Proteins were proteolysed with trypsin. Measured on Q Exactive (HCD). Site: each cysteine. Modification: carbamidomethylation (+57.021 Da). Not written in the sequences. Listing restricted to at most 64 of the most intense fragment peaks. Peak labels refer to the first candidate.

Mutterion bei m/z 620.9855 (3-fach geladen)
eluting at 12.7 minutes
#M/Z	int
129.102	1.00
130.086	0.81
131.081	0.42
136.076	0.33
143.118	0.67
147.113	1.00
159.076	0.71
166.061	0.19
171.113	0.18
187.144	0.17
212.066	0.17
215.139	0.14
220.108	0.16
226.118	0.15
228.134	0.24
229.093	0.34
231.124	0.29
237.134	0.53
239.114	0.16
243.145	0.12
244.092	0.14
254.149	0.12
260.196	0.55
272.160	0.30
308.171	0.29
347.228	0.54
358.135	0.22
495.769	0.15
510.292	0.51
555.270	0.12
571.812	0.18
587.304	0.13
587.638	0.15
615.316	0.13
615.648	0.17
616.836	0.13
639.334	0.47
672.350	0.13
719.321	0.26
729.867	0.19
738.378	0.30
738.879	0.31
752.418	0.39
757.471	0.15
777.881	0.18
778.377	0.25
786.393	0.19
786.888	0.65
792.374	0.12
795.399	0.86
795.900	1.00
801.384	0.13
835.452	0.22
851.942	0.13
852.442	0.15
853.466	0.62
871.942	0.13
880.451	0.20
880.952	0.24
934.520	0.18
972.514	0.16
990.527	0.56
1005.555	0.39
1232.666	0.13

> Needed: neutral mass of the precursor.
The calculation (m/z − 1.00728) × 3 returns 1859.935 Da.

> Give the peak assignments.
[(147.113, "y1 +K"), (260.196, "y2 +L"), (347.228, "y3 +S"), (510.292, "y4 +Y"), (639.334, "y5 +E"), (752.418, "y6 +I"), (853.466, "y7 +T"), (990.527, "y8 +H"), (495.769, "y8++"), (1232.666, "y10 +NK"), (616.836, "y10++"), (738.378, "y12++ +NE"), (795.399, "y13++ +N"), (851.942, "y14++ +I"), (880.451, "y15++ +G"), (587.304, "y15+++"), (159.076, "b2 +TG"), (272.160, "b3 +I"), (555.270, "b10++"), (801.384, "b14++"), (129.102, "y1-H2O"), (130.086, "y1-NH3"), (835.452, "y7-H2O"), (972.514, "y8-H2O"), (672.350, "y11-H2O++"), (729.867, "y12-NH3++"), (786.393, "y13-H2O++"), (786.888, "y13-NH3++"), (871.942, "y15-NH3++"), (254.149, "b3-H2O"), (792.374, "b14-H2O++"), (131.081, "a2"), (615.316, "precursor-NH3+++"), (143.118, "int(GI-CO)"), (171.113, "int(GI)"), (187.144, "int(TI-CO)"), (215.139, "int(TI)"), (228.134, "int(IN)"), (229.093, "int(NN)"), (239.114, "int(HT)"), (243.145, "int(NK)"), (244.092, "int(NE)"), (358.135, "int(NNE)"), (136.076, "imm. Y"), (587.638, "y15+++ isotope"), (615.648, "precursor-NH3+++ isotope"), (738.879, "y12++ isotope"), (795.900, "y13++ isotope"), (852.442, "y14++ isotope"), (880.952, "y15++ isotope")]

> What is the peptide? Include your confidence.
TGINNENKHTIEYSLK (very strong)